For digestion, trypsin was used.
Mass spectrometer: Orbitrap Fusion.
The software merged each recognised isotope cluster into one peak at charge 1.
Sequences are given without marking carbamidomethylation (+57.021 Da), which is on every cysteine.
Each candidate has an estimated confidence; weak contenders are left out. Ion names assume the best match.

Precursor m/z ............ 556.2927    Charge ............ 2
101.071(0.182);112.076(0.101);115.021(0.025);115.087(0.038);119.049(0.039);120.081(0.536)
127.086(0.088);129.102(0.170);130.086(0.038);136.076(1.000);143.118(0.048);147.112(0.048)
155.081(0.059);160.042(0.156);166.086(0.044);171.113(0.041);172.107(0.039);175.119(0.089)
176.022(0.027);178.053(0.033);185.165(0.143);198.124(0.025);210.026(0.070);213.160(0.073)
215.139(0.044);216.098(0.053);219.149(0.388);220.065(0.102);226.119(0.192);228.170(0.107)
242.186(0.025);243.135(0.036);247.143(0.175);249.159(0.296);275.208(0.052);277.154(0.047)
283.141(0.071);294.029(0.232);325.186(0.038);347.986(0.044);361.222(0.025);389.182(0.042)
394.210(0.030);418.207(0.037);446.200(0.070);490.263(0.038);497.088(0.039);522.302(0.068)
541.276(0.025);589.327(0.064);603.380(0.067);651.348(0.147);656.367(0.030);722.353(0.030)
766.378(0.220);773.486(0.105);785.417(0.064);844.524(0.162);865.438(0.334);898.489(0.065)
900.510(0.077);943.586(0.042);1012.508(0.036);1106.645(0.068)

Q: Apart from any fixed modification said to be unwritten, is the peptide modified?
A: Modifications to report: none.

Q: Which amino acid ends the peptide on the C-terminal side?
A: R, that is, arginine.

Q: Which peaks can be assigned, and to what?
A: {"imm. F": 120.08, "a2": 219.15, "y7": 865.44, "y6": 766.38, "b2": 247.14, "y5": 651.35, "y1": 175.12, "y4": 522.30, "y8": 1012.51}

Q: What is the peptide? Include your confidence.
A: VFVDEFVTR, probability 99%

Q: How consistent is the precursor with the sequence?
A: The calculated value is m/z 556.2928, and the resulting error is -0.1 ppm.

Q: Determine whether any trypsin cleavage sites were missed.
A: None present.

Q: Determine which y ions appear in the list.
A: y1, y4, y5, y6, y7 and y8.